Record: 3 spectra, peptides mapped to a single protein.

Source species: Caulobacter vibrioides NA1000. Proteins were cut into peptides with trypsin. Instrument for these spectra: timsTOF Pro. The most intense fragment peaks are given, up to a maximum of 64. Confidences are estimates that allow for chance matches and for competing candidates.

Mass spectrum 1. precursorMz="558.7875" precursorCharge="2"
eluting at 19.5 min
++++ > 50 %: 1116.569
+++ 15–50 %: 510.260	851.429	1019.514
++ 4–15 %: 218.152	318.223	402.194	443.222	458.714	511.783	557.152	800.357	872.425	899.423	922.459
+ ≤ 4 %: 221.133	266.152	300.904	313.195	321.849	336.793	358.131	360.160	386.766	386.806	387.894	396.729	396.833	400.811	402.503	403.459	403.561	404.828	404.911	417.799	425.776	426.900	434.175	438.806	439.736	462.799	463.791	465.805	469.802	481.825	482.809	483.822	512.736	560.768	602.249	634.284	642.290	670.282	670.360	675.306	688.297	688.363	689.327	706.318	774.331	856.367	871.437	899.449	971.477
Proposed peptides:
* PPAYAGDQVAK | 0.99
What each peak is: p+ = 1116.569 | y10++ = 510.260 | y8+ = 851.429 | y10+ = 1019.514 | b9+ = 899.423 | b8+ = 800.357 | y9+ = 922.459 | y2+ = 218.152 | b3+ = 266.152 | y7+ = 688.363 | y7-H2O+ = 670.360

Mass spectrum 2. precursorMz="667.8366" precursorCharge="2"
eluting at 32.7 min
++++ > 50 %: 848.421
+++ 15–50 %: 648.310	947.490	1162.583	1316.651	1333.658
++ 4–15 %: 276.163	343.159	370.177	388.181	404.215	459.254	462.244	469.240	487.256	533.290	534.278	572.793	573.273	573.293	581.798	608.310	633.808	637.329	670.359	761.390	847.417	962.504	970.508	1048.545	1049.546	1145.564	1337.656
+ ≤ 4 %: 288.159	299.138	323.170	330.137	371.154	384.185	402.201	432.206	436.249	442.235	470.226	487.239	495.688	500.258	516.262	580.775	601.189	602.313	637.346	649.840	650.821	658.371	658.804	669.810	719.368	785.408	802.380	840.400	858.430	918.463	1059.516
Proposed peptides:
* TANTVSLDAWTR | 0.99
What each peak is: y7+ = 848.421 | y8+ = 947.490 | y5+ = 648.310 | y10+ = 1162.583 | b4+ = 388.181 | b5-H2O+ = 469.240 | b5+ = 487.256 | y10-NH3++ = 573.273 | y3+ = 462.244 | y11-H2O++ = 608.310 | b4-H2O+ = 370.177 | y10-H2O++ = 572.793 | y6+ = 761.390 | y4+ = 533.290 | y10++ = 581.798 | y9+ isotope = 1049.546 | y9+ = 1048.545 | y2+ = 276.163 | y10-NH3+ = 1145.564 | a5+ = 459.254 | b8+ = 802.380 | b5-NH3+ = 470.226 | y4-NH3+ = 516.262 | b4-NH3+ = 371.154 | b10+ = 1059.516

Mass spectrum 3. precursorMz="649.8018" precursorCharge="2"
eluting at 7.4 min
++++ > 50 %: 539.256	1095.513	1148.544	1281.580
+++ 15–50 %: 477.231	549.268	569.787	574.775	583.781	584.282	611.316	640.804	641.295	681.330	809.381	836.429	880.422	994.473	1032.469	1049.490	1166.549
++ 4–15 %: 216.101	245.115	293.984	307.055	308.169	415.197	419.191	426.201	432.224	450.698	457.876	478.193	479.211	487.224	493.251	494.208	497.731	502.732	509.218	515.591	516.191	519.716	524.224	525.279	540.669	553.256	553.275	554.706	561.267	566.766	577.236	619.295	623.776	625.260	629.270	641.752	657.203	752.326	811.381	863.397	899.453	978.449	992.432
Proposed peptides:
* AVHTGSQQANTAN | 0.90
What each peak is: b12-H2O+ = 1148.544 | b11-H2O++ = 539.256 | b11+ = 1095.513 | p-NH3++ = 641.295 | b9+ = 880.422 | b12-H2O++ = 574.775 | b7+ = 681.330 | b10+ = 994.473 | b12+ = 1166.549 | b12++ isotope = 584.282 | p-H2O++ = 640.804 | b12++ = 583.781 | b8+ = 809.381 | y4+ = 419.191 | b3+ = 308.169 | b9-NH3+ = 863.397 | b10++ = 497.731 | a6+ = 525.279 | b6+ = 553.275

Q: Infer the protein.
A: TonB-dependent receptor (CCNA_03023, A0A0H3CAJ6).

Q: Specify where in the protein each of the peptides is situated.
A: PPAYAGDQVAK (45-55), AVHTGSQQANTAN (641-653), TANTVSLDAWTR (651-662).

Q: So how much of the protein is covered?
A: Together they cover 33 out of 721 residues (5%).